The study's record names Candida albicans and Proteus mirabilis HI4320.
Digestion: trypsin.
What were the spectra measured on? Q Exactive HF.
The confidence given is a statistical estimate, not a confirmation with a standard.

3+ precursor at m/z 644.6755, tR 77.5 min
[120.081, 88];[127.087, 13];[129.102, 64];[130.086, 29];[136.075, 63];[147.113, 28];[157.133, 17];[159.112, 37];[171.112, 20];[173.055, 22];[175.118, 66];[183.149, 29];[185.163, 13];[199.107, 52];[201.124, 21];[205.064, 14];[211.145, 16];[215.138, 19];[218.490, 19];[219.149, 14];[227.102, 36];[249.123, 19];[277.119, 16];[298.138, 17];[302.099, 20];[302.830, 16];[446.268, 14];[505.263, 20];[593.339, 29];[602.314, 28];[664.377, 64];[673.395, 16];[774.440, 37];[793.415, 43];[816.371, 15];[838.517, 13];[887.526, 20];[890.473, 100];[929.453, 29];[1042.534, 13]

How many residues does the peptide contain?
17 residues long.

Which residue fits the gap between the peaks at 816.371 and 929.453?
The interval measures 113.082 and matches leucine or isoleucine (L/I), residue mass 113.084.

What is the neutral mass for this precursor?
Result 1931.005 Da; calc: (m/z − 1.00728) × 3.

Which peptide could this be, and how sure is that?
KGEKEEDILPEAFATVR
Reliability: very strong, 99%

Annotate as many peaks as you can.
120.081 imm F, 175.118 y1, 298.138 b3-NH3, 446.268 y4, 593.339 y5, 664.377 y6, 793.415 y7, 816.371 b7, 890.473 y8, 929.453 b8, 1042.534 b9
Likely interfering peptide: GDEVLTTGGLIGR/2 at m/z 644.35, with 173.055 b2, 302.099 b3, 673.395 y7, 774.440 y8, 887.526 y9